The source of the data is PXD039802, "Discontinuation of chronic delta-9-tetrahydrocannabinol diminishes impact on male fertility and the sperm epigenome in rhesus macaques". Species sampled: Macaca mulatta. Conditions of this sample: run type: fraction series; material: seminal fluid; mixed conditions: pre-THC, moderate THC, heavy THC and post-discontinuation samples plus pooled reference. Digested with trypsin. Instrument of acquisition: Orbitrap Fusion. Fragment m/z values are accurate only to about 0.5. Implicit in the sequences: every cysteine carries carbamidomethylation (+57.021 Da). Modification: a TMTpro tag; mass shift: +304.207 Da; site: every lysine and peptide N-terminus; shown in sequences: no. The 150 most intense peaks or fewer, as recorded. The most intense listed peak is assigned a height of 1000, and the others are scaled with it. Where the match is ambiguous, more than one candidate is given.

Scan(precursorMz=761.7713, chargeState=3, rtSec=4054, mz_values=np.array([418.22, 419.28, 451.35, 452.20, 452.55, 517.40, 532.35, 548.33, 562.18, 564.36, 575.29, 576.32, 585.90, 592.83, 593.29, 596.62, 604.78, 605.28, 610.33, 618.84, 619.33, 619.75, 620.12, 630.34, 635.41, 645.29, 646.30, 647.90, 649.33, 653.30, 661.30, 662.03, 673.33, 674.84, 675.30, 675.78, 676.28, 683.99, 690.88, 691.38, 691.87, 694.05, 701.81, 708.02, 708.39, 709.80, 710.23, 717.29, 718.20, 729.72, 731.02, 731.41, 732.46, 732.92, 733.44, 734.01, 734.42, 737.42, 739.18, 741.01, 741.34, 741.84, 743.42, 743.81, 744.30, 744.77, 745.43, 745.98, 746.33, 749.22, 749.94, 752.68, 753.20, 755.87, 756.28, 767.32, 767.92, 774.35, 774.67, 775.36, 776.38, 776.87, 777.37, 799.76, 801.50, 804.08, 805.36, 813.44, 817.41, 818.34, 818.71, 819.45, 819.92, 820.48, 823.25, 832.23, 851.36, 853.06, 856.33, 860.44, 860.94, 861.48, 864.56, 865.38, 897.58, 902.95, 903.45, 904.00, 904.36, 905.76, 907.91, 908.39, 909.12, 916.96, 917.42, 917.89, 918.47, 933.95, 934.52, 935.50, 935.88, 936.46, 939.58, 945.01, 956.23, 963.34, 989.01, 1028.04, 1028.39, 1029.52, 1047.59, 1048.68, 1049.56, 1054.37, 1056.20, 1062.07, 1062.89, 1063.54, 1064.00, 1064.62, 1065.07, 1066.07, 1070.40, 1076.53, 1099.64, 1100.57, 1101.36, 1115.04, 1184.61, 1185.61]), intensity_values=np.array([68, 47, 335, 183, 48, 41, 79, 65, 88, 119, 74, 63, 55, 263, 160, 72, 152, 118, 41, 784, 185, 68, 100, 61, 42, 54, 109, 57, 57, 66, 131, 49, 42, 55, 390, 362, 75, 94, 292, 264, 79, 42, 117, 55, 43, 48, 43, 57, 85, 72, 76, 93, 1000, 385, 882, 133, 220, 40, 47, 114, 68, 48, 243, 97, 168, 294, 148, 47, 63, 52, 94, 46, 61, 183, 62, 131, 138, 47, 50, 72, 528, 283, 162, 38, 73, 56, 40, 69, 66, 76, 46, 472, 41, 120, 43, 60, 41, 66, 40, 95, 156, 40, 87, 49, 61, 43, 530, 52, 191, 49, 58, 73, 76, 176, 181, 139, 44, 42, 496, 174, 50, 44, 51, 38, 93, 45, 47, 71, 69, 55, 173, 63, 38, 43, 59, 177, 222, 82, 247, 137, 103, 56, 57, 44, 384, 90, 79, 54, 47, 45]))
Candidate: NGVAQEPVHLDSPAIK, probability 99%
Mods: only the fixed ones; Mass error: +1.8 ppm; Bond coverage: 12 of 15; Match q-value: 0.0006
Annotation:
ion	m/z
y1+	451.35
y2+	564.36
b3+	575.29
y8++	592.83
b9++	618.84
y3+	635.41
b4+	646.30
b10++	675.30
y10++	690.88
y4+	732.46
b11++	732.92
b5+	774.35
b12++	776.38
y5+ or y12++	819.45
b14++	860.44
b6+	903.45
b15++	916.96
y6+	934.52
y6+ iso1	935.50
y7+	1047.59
y7+ iso1	1048.68
b8+	1099.64
b8+ iso1	1100.57
y8+	1184.61